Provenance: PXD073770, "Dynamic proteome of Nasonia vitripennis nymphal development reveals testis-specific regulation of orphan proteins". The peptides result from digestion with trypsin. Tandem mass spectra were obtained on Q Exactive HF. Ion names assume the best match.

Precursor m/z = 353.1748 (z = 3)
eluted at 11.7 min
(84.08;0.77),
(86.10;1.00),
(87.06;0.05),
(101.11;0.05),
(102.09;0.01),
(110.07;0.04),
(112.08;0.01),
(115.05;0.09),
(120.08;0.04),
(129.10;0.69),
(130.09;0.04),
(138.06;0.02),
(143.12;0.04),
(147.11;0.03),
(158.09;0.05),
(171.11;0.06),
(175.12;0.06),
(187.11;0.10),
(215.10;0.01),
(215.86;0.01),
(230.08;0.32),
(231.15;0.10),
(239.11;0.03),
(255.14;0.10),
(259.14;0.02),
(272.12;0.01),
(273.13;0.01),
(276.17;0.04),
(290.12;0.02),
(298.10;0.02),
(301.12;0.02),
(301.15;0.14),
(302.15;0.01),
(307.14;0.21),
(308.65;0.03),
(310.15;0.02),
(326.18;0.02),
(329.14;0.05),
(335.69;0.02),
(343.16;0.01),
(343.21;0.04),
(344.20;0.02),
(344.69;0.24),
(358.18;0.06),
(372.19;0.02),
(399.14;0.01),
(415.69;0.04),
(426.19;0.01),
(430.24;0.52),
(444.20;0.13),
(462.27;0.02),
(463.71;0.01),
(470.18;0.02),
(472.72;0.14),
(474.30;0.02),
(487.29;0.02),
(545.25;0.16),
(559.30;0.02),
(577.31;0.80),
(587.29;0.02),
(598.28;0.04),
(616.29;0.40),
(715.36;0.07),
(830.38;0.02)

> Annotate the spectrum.
- 147.11: y1
- 307.14: y2
- 444.20: y3
- 545.25: y4
- 273.13: y4^2
- 616.29: y5
- 308.65: y5^2
- 715.36: y6
- 358.18: y6^2
- 830.38: y7
- 415.69: y7^2
- 472.72: y9^2
- 171.11: b2
- 343.16: b4
- 129.10: y1-18
- 130.09: y1-17
- 290.12: y2-17
- 598.28: y5-18
- 463.71: y9-18^2
- 143.12: a2
- 230.08: int(GGD)
- 272.12: int(GDV)
- 310.15: int(ATH)
- 329.14: int(GGDV)
- 399.14: int(THC[+57.0215])
- 470.18: int(ATHC[+57.0215])
- 84.08: Imm-K-17
- 86.10: Imm-L/I
- 101.11: Imm-K
- 110.07: Imm-H

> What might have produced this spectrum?
IGGDVATHC[+57.0215]K
Confidence in the match: 99%
Not ruled out: none close

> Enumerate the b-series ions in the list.
b2 and b4.